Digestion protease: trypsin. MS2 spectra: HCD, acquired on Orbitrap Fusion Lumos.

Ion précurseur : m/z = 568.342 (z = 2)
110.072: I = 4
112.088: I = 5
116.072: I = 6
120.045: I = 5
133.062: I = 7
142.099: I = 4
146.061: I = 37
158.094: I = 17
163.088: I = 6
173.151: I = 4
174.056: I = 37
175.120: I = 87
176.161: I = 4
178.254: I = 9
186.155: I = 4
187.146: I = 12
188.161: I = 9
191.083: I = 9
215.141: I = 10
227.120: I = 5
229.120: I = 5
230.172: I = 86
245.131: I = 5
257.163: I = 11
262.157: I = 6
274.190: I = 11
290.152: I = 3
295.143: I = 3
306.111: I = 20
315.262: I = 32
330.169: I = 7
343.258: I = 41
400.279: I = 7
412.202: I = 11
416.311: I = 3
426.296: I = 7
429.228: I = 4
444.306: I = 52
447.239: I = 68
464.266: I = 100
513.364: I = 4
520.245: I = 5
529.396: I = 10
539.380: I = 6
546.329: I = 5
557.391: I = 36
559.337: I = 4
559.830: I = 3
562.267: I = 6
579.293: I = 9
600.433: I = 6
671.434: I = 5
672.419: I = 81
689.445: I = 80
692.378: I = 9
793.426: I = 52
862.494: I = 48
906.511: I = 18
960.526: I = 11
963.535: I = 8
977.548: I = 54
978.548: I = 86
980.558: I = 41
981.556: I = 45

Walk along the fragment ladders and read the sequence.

The precursor appears at m/z 568.342 with charge 2+; its neutral mass is 1134.669 Da.

In the y series, reading runs from the C-terminus and begins at water plus a proton (19.018):
y1 175.120: +156.102 = R
y2 274.190: +99.070 = V
y3 464.266: +190.076 = W(+3.99)
y4 579.293: +115.027 = D
y5 692.378: +113.085 = L/I
y6 793.426: +101.048 = T
The last y ion falls 342.25 short of MH+, which corresponds to L/I with the terminal +229.16

b series | from N-terminus | start H+ (1.007):
b1 343.258: +342.251 = L/I with the terminal +229.16
b2 444.306: +101.048 = T
b3 557.391: +113.085 = L/I
b4 672.419: +115.028 = D
b5 862.494: +190.075 = W(+3.99)
The whole peptide (MH+ - H2O) lies 255.17 above the last b ion, matching a mass that would fit R + V

The peptide assignment is (+229.16)-ITIDW(+3.99)VR, for which the calculated mass is 1134.660 Da. The ladders do not distinguish L from I.

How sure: 0.90
Identified fragments: y1 +R at 175.120, y2 +V at 274.190, y3 +W(+3.99) at 464.266, y4 +D at 579.293, y4^2 at 290.152, y5 +I at 692.378, y6 +T at 793.426, b1 +(+229.16)-I at 343.258, b2 +T at 444.306, b3 +I at 557.391, b4 +D at 672.419, b5 +W(+3.99) at 862.494, y1-NH3 at 158.094, y2-NH3 at 257.163, y3-NH3 at 447.239, y4-NH3 at 562.267, b2-H2O at 426.296, b3-H2O at 539.380, a1 at 315.262, a2 at 416.311, a3 at 529.396, parent-H2O^2 at 559.337, parent-NH3^2 at 559.830, int TI-CO at 187.146, int TI at 215.141, int ID at 229.120, int DW(+3.99) at 306.111, int TID at 330.169, int TIDW(+3.99) at 520.245, imm(R-NH3) at 112.088, tag ion at 230.172